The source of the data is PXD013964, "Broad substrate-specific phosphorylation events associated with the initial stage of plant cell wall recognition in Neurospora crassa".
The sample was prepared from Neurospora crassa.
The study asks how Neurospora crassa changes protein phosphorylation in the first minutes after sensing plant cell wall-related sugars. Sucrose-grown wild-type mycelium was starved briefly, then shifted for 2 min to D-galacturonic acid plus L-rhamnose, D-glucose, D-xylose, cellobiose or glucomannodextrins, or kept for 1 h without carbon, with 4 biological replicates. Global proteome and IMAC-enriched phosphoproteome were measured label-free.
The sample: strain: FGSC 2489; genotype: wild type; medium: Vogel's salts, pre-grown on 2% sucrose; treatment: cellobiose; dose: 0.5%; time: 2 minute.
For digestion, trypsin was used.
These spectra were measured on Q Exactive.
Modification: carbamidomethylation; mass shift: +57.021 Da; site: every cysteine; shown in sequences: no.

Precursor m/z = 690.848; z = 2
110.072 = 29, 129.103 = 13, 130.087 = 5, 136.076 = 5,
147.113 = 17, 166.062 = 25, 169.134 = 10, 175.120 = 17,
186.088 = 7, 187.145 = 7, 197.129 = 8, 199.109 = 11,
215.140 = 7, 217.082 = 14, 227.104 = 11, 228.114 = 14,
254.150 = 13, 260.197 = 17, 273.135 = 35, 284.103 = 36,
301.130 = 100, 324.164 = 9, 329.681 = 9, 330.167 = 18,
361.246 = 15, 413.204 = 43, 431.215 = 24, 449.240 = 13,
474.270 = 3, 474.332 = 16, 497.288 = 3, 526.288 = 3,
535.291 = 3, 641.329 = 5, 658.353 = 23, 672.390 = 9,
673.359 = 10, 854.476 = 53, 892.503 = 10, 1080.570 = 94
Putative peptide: YHPEPVPSAVER - fairly high, 90%
Mods: none
Elemental formula: C62H93N17O19
Theoretical neutral mass: 1379.6834 Da
Intensity explained: 54%
Backbone bonds with an ion: 5 of 11
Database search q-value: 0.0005
Source protein: Glutathione transferase (gst-1, Q7S5R3)
Taxon: Neurospora crassa
Order not shown by the fragments: Y1-H2, P3-E4, P5-V6, P7-S8, A9-E11
Ions assigned:
110.072 = 29 "Imm-H", 129.103 = 13 "?", 130.087 = 5 "?", 136.076 = 5 "Imm-Y",
147.113 = 17 "?", 166.062 = 25 "?", 169.134 = 10 "int(PV-28)", 175.120 = 17 "y(1)",
186.088 = 7 "?", 187.145 = 7 "?", 197.129 = 8 "int(PV)", 199.109 = 11 "int(PE-28)",
215.140 = 7 "?", 217.082 = 14 "?", 227.104 = 11 "int(PE)", 228.114 = 14 "?",
254.150 = 13 "?", 260.197 = 17 "?", 273.135 = 35 "a(2)", 284.103 = 36 "?",
301.130 = 100 "b(2)", 324.164 = 9 "?", 329.681 = 9 "y(6)(2+)", 330.167 = 18 "?",
361.246 = 15 "?", 413.204 = 43 "?", 431.215 = 24 "?", 449.240 = 13 "?",
474.270 = 3 "y(4)", 474.332 = 16 "?", 497.288 = 3 "?", 526.288 = 3 "?",
535.291 = 3 "?", 641.329 = 5 "y(6)-17", 658.353 = 23 "y(6)", 672.390 = 9 "?",
673.359 = 10 "?", 854.476 = 53 "y(8)", 892.503 = 10 "?", 1080.570 = 94 "y(10)"